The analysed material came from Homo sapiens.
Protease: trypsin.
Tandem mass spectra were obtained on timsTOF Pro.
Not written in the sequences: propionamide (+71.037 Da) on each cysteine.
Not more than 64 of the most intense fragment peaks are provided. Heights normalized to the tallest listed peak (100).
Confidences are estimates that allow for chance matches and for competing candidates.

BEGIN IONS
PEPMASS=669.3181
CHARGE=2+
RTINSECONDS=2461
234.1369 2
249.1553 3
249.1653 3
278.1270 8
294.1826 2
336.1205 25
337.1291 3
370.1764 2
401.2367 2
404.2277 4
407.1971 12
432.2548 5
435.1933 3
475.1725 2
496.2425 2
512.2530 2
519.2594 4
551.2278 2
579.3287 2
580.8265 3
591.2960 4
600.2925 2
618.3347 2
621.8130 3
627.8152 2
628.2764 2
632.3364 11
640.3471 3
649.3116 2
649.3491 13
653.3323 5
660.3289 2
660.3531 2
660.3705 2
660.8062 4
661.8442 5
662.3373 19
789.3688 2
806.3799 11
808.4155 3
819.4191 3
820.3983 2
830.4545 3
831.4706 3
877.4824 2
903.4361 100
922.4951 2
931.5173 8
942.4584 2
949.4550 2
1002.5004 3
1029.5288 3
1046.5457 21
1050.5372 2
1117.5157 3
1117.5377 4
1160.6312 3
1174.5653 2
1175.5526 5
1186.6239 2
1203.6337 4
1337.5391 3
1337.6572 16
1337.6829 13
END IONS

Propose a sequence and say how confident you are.
YGDVPCLDQTR (confidence 0.99)

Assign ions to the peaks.
903.44 [y7+]; 336.12 [b3+]; 407.20 [a4+]; 806.38 [y6+]; 632.34 [y5+]; 519.26 [y4+]; 1117.54 [y9+]; 404.23 [y3+]; 660.81 [parent-NH3++]; 1002.50 [y8+]; 435.19 [b4+]; 1174.57 [y10+]; 628.28 [int(PCLDQ)]; 789.37 [y6-NH3+]

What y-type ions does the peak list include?
y3, y4, y5, y6, y7, y8, y9 and y10.

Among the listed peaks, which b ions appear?
b3 and b4.